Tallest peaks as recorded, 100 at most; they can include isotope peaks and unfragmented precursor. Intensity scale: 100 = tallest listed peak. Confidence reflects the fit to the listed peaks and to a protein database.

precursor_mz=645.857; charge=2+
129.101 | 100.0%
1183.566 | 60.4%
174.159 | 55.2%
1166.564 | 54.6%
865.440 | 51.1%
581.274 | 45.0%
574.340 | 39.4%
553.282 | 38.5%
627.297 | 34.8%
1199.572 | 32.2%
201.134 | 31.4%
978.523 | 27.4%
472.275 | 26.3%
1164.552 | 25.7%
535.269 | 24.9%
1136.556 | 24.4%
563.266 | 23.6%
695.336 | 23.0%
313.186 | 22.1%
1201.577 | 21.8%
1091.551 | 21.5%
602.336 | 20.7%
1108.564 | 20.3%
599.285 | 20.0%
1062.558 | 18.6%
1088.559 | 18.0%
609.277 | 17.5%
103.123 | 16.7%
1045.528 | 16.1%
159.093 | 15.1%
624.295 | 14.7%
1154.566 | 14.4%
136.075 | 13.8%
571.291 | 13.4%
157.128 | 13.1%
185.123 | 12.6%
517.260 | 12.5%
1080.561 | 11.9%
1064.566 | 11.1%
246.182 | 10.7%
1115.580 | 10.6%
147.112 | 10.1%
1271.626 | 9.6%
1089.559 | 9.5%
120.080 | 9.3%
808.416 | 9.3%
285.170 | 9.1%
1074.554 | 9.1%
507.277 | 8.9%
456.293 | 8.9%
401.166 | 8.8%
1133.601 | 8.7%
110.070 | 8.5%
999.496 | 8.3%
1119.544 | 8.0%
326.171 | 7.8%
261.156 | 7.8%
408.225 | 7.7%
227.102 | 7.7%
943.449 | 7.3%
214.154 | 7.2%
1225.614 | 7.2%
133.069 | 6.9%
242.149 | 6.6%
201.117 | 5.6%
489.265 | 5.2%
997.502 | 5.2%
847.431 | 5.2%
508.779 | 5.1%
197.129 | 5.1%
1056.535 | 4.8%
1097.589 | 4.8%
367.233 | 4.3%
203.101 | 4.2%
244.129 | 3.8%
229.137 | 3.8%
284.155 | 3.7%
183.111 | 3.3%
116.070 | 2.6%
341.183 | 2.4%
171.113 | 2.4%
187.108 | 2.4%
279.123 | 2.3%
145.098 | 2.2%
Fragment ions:
| m/z | ion |
|---|---|
| 147.112 | y1 |
| 261.156 | y2 |
| 408.225 | y3 |
| 624.295 | y5 |
| 695.336 | y6 |
| 808.416 | y7 |
| 865.440 | y8 |
| 978.523 | y9 |
| 313.186 | b3 |
| 129.101 | y1-H2O |
| 244.129 | y2-NH3 |
| 847.431 | y8-H2O |
| 1088.559 | y10-H2O |
| 120.080 | immonium F |
| 1089.559 | y10-H2O isotope |
Suggested sequence: LAQLGLATDFNK (very high)
PTMs: none; Elemental formula: C58H95N15O18; Intensity explained: 24%; Bonds covered: 8 of 11; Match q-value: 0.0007; Stretches of unproven order: L1-Q3, T8-D9

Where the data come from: Enzymatic digestion was performed using trypsin.